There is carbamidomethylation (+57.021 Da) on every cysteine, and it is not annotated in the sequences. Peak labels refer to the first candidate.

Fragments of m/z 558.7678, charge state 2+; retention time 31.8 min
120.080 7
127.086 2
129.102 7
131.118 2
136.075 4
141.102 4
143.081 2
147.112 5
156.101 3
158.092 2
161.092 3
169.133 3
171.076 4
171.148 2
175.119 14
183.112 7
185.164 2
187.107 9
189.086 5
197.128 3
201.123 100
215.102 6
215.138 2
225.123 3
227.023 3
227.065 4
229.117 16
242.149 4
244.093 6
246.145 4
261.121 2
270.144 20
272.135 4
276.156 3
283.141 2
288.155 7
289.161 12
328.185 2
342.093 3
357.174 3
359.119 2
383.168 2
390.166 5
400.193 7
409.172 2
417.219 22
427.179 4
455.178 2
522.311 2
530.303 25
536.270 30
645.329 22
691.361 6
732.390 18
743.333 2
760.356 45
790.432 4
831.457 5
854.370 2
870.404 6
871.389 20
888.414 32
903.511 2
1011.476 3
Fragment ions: {"201.123": "a2", "760.356": "y6", "888.414": "y7", "530.303": "y4", "417.219": "y3", "645.329": "y5", "871.389": "y7-NH3", "229.117": "b2", "175.119": "y1", "289.161": "y2", "400.193": "y3-NH3", "244.093": "int. QD", "870.404": "y7-H2O", "242.149": "int. LQ", "272.135": "y2-NH3", "357.174": "b3", "359.119": "int. QDD", "743.333": "y6-NH3", "455.178": "b4-NH3", "158.092": "y1-NH3"}
Best hit: DLQDDIQNR [confident, 99%]
Modified residues: none
Mass error: +0.3 ppm
Intensity explained: 61%
Bond coverage: 7 of 8
Protein: Microtubule-actin cross-linking factor 1, isoforms 1/2/3/4/5 (MACF1, Q9UPN3)
Location: 3661-3669
Observed mass: 1115.521 Da
Order not shown by the fragments: D1-L2

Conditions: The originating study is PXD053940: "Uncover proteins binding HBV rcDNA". Organism: Homo sapiens. Sample conditions: strain: HepG2-NTCP-K7; material: cell extract; time: 5 min; extract: streptavidin bead pull-down, urea elution. The peptides come from proteins digested with trypsin. The instrument was Orbitrap Exploris 480, and the fragmentation method was HCD.